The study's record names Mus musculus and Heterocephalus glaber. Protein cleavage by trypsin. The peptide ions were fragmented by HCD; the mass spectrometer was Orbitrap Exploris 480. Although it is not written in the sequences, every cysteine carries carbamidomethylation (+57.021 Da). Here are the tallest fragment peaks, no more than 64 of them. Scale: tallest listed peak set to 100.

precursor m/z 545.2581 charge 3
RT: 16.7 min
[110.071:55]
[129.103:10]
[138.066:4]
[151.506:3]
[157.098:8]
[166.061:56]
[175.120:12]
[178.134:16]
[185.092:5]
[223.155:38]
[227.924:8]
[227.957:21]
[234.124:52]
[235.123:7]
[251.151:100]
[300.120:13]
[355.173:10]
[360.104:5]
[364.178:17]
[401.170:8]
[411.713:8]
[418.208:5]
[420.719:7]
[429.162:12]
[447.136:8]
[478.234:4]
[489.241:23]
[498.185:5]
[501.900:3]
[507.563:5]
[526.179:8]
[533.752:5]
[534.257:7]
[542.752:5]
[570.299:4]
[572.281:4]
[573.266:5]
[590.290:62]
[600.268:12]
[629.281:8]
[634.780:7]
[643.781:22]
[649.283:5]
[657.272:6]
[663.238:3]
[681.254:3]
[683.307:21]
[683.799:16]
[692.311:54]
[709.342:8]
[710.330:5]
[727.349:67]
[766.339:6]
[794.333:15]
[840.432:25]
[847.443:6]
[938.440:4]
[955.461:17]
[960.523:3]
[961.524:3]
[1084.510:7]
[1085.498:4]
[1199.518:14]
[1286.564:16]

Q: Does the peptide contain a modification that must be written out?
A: No reportable modification.

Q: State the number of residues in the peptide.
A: Residue count: 14.

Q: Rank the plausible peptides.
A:
- LHPSDEDIHTANER | 99%

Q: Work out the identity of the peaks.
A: immonium H 110.071; internal-PS-CO 157.098; y1 175.120; internal-PS 185.092; a2 223.155; b2 251.151; internal-PSD 300.120; y6-H2O²⁺ 355.173; internal-DED 360.104; y6²⁺ 364.178; y7-H2O²⁺ 411.713; y3 418.208; y7²⁺ 420.719; internal-PSDE 429.162; internal-SDED 447.136; y8²⁺ 478.234; y4 489.241; y13³⁺ 507.563; y9-H2O²⁺ 533.752; y9²⁺ 542.752; y5-H2O 572.281; b10²⁺ 573.266; y5 590.290; y10²⁺ 600.268; y11-H2O²⁺ 634.780; y11²⁺ 643.781; internal-PSDEDI 657.272; y12-H2O²⁺ 683.307; y12-NH3²⁺ 683.799; y12²⁺ 692.311; y6-H2O 709.342; y6-NH3 710.330; y6 727.349; a7 766.339; b7 794.333; y7 840.432; y8-NH3 938.440; y8 955.461; y9 1084.510; y10 1199.518; y11 1286.564